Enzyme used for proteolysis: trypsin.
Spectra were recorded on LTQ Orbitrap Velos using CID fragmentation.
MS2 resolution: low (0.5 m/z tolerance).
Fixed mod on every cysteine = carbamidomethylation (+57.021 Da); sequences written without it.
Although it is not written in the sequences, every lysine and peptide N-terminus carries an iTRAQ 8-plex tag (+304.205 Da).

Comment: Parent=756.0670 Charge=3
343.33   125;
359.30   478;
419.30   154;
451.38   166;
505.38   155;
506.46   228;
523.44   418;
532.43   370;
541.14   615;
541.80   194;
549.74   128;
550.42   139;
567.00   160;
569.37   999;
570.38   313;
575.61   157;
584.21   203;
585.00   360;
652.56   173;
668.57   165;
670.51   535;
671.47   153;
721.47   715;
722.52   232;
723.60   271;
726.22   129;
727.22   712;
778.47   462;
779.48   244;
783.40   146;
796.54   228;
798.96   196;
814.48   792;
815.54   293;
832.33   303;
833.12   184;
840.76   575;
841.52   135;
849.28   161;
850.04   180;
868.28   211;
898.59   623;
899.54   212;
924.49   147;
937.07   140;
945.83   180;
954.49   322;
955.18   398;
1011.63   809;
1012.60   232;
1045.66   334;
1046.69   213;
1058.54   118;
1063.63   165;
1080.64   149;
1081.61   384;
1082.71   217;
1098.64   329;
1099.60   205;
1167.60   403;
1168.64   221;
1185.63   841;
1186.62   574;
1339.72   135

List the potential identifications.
{"SIYDDISSPGLGSTPLPSR": "secure"}

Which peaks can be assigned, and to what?
569.37 y5; 1185.63 b8; 1011.63 b6; 814.48 y8; 727.22 b11++; 840.76 b14-H2O++; 1186.62 b8 iso1; 670.51 y6 or b10++; 359.30 y3; 1081.61 y11; 585.00 y12++; 1098.64 b7; 954.49 b16++; 570.38 y5 iso1; 815.54 y8 iso1; 1012.60 b6 iso1; 796.54 y8-H2O; 506.46 b6++; 1082.71 y11 iso1; 1099.60 b7 iso1; 798.96 b13++; 541.80 y11++; 1063.63 y11-H2O; 668.57 b3; 505.38 b2; 1080.64 b7-H2O; 783.40 b4; 1339.72 b10

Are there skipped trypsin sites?
None were missed.

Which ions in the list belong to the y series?
y3, y5, y8, y11 and y12.

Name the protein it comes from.
Nucleoporin NUP35 (Nup35, Q68FY1, Rattus norvegicus), residues 93 to 111.